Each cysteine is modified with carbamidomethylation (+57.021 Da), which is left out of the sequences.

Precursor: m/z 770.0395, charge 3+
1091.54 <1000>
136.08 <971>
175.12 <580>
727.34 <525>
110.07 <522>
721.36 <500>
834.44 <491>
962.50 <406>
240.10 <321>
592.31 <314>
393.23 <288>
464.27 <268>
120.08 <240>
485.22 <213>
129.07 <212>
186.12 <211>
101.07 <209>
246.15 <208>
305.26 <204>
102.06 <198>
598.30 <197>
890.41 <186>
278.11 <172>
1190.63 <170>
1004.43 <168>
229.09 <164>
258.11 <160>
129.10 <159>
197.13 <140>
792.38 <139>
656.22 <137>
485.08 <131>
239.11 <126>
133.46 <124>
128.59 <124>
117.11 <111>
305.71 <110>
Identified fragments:
101.07	Imm-Q
102.06	Imm-E
110.07	Imm-H
120.08	Imm-F
136.08	Imm-Y
175.12	y1
229.09	internal NN
239.11	b2
240.10	internal EQ-H2O
246.15	y2
258.11	internal EQ
278.11	internal YN
393.23	y3
464.27	y4
485.22	b4
592.31	y5
598.30	b5
721.36	y6
727.34	b6
834.44	y7
890.41	b7
962.50	y8
1004.43	b8
1091.54	y9
1190.63	y10
Leading candidate: HTM(ox)VLEYNNVEQLEQAFAR [99%]
Mods: oxidation on M3; Theoretical neutral mass: 2307.0954 Da; Precursor mass error: +0.6 ppm; Species: Cupriavidus necator

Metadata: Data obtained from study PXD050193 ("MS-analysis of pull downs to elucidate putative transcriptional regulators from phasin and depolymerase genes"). The sample is from Cupriavidus necator H16. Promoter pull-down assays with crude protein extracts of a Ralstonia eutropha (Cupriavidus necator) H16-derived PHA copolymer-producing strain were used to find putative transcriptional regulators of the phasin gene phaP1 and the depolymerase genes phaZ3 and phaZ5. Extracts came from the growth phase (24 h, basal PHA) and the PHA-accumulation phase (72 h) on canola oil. Conditions of this sample: strain: Re2058/pCB113 (derived from H16); material: promoter pull-down eluate from crude protein extract; medium: mineral salts medium with canola oil and urea; treatment: promoter DNA pull-down. For digestion, trypsin was used. The instrument used was Q Exactive HF. Charge deconvolution was applied to those fragments whose charge was readable.